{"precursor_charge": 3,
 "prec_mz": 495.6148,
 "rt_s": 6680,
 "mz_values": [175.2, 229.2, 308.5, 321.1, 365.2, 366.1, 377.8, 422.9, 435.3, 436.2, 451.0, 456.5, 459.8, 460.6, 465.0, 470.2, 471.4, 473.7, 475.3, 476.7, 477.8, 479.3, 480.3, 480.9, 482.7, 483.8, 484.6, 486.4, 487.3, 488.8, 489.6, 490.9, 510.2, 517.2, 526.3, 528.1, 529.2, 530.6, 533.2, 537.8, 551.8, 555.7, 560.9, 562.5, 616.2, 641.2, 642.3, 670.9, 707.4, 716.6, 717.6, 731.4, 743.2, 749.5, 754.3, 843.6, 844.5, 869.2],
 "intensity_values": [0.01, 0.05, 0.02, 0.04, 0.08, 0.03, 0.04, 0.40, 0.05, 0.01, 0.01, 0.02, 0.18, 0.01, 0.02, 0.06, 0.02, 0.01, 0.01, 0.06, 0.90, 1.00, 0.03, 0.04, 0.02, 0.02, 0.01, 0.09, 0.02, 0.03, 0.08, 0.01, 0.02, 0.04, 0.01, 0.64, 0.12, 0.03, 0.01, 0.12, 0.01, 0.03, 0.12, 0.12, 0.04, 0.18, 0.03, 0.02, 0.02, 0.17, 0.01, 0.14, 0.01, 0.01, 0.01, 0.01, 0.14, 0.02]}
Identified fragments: 365.2 -> y2 +W[Trp->Kynurenin]R | 528.1 -> y3 +Y | 641.2 -> y4 +L | 321.1 -> y4^2+ | 377.8 -> y5^2+ +L | 435.3 -> y6^2+ +D | 517.2 -> b3 +[TMT6plex]-TSV | 616.2 -> b4 +V | 731.4 -> b5 +D | 844.5 -> b6 +L | 422.9 -> b6^2+ | 479.3 -> b7^2+ +L | 560.9 -> b8^2+ +Y | 510.2 -> y3-H2O | 470.2 -> b7-H2O^2+ | 489.6 -> prec-H2O^3+ | 529.2 -> y3 M+1 | 642.3 -> y4 M+1
Best match: [TMT6plex]-TSVVDLLYW[Trp->Kynurenin]R [0.90]
Modified residues: a TMT 6/10/11-plex tag on the N-terminus and oxidation to kynurenine on W9 | Elemental formula: C66[13C]4H110N15[15N]O19 | Monoisotopic mass: 1483.8238 Da | Intensity explained: 59% | Bonds covered: 6 of 9 | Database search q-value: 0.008 | Species: Mus musculus | Precursor neutral mass: 1483.823 Da

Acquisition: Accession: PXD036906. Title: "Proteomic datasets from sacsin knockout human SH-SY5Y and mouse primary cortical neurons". Species: Mus musculus. Digested with trypsin. Method used for fragmentation: CID. Fragments were measured at unit resolution, so match them within 0.5 m/z.